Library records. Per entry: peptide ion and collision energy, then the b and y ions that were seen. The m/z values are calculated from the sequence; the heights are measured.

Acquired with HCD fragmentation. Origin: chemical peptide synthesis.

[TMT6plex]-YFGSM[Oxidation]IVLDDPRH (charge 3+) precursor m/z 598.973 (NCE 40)
(156.08,9) (y1)
(205.12,2) (y3²⁺)
(393.23,11) (b1)
(409.23,100) (y3)
(524.26,1) (y4)
(540.30,8) (b2)
(597.32,15) (b3)
(639.28,2) (y5)
(684.36,25) (b4)
(752.37,6) (y6)
(831.39,24) (b5)
(851.44,3) (y7)
(944.47,5) (b6)

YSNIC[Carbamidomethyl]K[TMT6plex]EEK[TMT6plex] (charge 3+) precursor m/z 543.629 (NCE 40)
(251.10,14) (b2)
(365.15,10) (b3)
(376.28,54) (y1)
(496.31,39) (y4²⁺)
(505.32,25) (y2)
(576.33,100) (y5²⁺)
(632.87,28) (y6²⁺)
(634.36,27) (y3)
(689.89,19) (y7²⁺)
(733.41,22) (y8²⁺)
(995.52,15) (b6)

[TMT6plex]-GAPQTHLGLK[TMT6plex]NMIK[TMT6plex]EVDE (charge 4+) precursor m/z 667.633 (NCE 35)
(148.06,15) (y1)
(263.09,6) (y2)
(287.19,4) (b1)
(358.23,60) (b2)
(411.23,79) (b6²⁺)
(467.77,16) (b7²⁺)
(487.97,14) (b10³⁺)
(496.28,23) (b8²⁺)
(525.98,15) (b11³⁺)
(552.82,4) (b9²⁺)
(569.66,10) (b12³⁺)
(583.34,57) (b4)
(607.36,6) (b13³⁺)
(662.05,22) (y13³⁺)
(684.39,96) (b5)
(731.45,8) (b10²⁺)
(738.42,5) (y15³⁺)
(782.44,15) (y9²⁺)
(802.48,6) (b16³⁺)
(821.45,12) (b6)
(838.99,11) (y10²⁺)
(848.46,18) (y5)
(867.50,100) (y11²⁺)
(924.04,60) (y12²⁺)
(961.54,6) (y6)
(992.57,11) (y13²⁺)
(1206.62,8) (y8)

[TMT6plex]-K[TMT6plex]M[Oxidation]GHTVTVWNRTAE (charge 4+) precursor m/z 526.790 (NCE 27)
(148.06,34) (y1)
(219.10,3) (y2)
(310.19,12) (b4³⁺)
(343.87,51) (b5³⁺)
(376.89,24) (b6³⁺)
(388.69,17) (y6²⁺)
(410.57,41) (b7³⁺)
(438.22,4) (y7²⁺)
(443.60,8) (b8³⁺)
(464.78,33) (b4²⁺)
(476.25,8) (y4)
(488.75,4) (y8²⁺)
(505.62,8) (b9³⁺)
(515.30,43) (b5²⁺)
(564.83,37) (b6²⁺)
(590.29,46) (y5)
(595.67,3) (b11³⁺)
(615.36,39) (b7²⁺)
(629.35,4) (b12³⁺)
(653.03,17) (b13³⁺)
(664.89,21) (b8²⁺)
(759.36,1) (y13²⁺)
(776.37,100) (y6)
(875.44,24) (y7)
(976.48,59) (y8)
(1075.55,3) (y9)

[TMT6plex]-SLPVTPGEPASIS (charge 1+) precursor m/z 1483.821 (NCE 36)
(306.17,1) (y3)
(317.20,66) (b1)
(430.29,100) (b2)
(474.26,15) (y5)
(527.34,18) (b3)
(626.41,47) (b4)
(727.46,33) (b5)
(757.37,8) (y8)
(858.42,2) (y9)
(881.53,4) (b7)
(1010.57,9) (b8)

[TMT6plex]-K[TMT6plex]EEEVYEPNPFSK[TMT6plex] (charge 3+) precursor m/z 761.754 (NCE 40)
(294.22,2) (b1²⁺)
(354.22,6) (y4²⁺)
(358.74,8) (b2²⁺)
(376.28,22) (y1)
(423.26,22) (b3²⁺)
(463.31,54) (y2)
(487.78,100) (b4²⁺)
(537.32,43) (b5²⁺)
(587.43,9) (b1)
(610.38,26) (y3)
(618.85,23) (b6²⁺)
(683.37,16) (b7²⁺)
(707.43,67) (y4)
(716.47,5) (b2)
(731.90,3) (b8²⁺)
(788.92,1) (b9²⁺)
(821.47,8) (y5)
(845.51,10) (b3)
(918.52,16) (y6)
(974.56,32) (b4)
(1047.57,1) (y7)
(1073.62,15) (b5)
(1210.63,2) (y8)
(1236.69,8) (b6)
(1365.73,6) (b7)

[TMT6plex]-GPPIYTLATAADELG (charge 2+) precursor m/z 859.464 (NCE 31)
(189.12,9) (y2)
(594.38,41) (b4)
(757.44,53) (b5)
(858.49,100) (b6)
(971.58,70) (b7)
(1042.61,72) (b8)
(1143.66,31) (b9)
(1214.70,16) (b10)
(1285.74,16) (b11)
(1400.76,12) (b12)

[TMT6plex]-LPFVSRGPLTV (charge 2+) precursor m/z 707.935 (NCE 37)
(219.13,7) (y2)
(343.25,100) (b1)
(429.27,2) (y4)
(440.31,2) (b2)
(465.29,8) (b6²⁺)
(486.29,3) (y5)
(493.80,3) (b7²⁺)
(536.81,2) (y10²⁺)
(598.87,3) (b9²⁺)
(642.39,1) (y6)
(649.40,4) (b10²⁺)
(686.44,10) (b4)
(729.43,5) (y7)
(773.48,3) (b5)
(828.49,4) (y8)
(929.58,1) (b6)
(975.56,5) (y9)
(1072.61,73) (y10)

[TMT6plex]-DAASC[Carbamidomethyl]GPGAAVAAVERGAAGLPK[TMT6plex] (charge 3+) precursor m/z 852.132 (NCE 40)
(345.20,62) (b1)
(376.28,41) (y1)
(416.23,36) (b2)
(473.33,100) (y2)
(487.27,39) (b3)
(499.82,9) (y8²⁺)
(564.34,6) (y9²⁺)
(574.30,19) (b4)
(586.41,6) (y3)
(643.43,14) (y4)
(684.91,8) (y12²⁺)
(714.47,11) (y5)
(734.33,13) (b5)
(785.51,7) (y6)
(791.36,30) (b6)
(842.53,19) (y7)
(856.93,5) (b16²⁺)
(882.52,11) (y17²⁺)
(911.03,18) (y18²⁺)
(945.43,9) (b8)
(956.48,5) (b19²⁺)
(984.99,13) (b20²⁺)
(991.05,10) (y19²⁺)
(1016.47,15) (b9)
(1034.56,19) (y20²⁺)
(1041.53,7) (b21²⁺)
(1070.08,11) (y21²⁺)
(1087.50,17) (b10)
(1105.60,10) (y22²⁺)
(1257.61,9) (b12)
(1297.78,5) (y11)
(1368.82,7) (y12)
(1538.92,6) (y14)

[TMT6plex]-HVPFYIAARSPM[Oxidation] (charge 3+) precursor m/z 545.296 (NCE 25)
(233.65,2) (b2²⁺)
(263.11,5) (y2)
(282.18,13) (b3²⁺)
(324.66,5) (y6²⁺)
(350.14,2) (y3)
(355.71,41) (b4²⁺)
(367.23,8) (b1)
(381.20,13) (y7²⁺)
(437.24,78) (b5²⁺)
(462.73,3) (y8²⁺)
(466.30,42) (b2)
(493.79,23) (b6²⁺)
(506.24,8) (y4)
(529.31,11) (b7²⁺)
(564.82,1) (b8²⁺)
(577.28,44) (y5)
(584.79,11) (y10²⁺)
(642.87,6) (b9²⁺)
(648.31,100) (y6)
(686.39,9) (b10²⁺)
(710.42,30) (b4)
(761.40,41) (y7)
(873.48,36) (b5)
(924.46,16) (y8)
(986.57,2) (b6)
(1071.53,3) (y9)
(1168.58,1) (y10)

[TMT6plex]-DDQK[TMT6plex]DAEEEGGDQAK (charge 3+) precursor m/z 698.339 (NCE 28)
(147.11,25) (y1)
(218.15,20) (y2)
(345.20,8) (b1)
(346.21,11) (y3)
(460.22,23) (b2)
(461.24,11) (y4)
(473.27,7) (b4²⁺)
(518.26,2) (y5)
(530.79,35) (b5²⁺)
(566.31,12) (b6²⁺)
(575.28,6) (y6)
(588.28,3) (b3)
(630.83,18) (b7²⁺)
(695.35,16) (b8²⁺)
(704.32,2) (y7)
(759.87,12) (b9²⁺)
(788.38,7) (b10²⁺)
(816.89,5) (b11²⁺)
(817.40,18) (y13²⁺)
(833.36,2) (y8)
(874.40,26) (b12²⁺)
(874.91,100) (y14²⁺)
(938.43,6) (b13²⁺)
(973.95,2) (b14²⁺)
(1033.44,5) (y10)
(1060.57,2) (b5)
(1148.47,1) (y11)

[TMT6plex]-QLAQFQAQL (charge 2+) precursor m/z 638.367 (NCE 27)
(132.10,2) (y1)
(260.16,24) (y2)
(331.20,13) (y3)
(358.23,4) (b1)
(459.26,4) (y4)
(471.31,10) (b2)
(542.35,27) (b3)
(606.32,3) (y5)
(670.41,100) (b4)
(817.48,37) (b5)
(945.54,46) (b6)
(1016.57,43) (b7)
(1144.63,2) (b8)

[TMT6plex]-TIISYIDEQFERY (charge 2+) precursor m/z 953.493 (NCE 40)
(182.08,9) (y1)
(331.22,100) (b1)
(338.18,37) (y2)
(444.30,76) (b2)
(557.39,41) (b3)
(644.42,48) (b4)
(742.35,16) (y5)
(807.48,39) (b5)
(871.39,65) (y6)
(920.57,17) (b6)
(1035.59,30) (b7)
(1349.60,16) (y10)
(1462.68,12) (y11)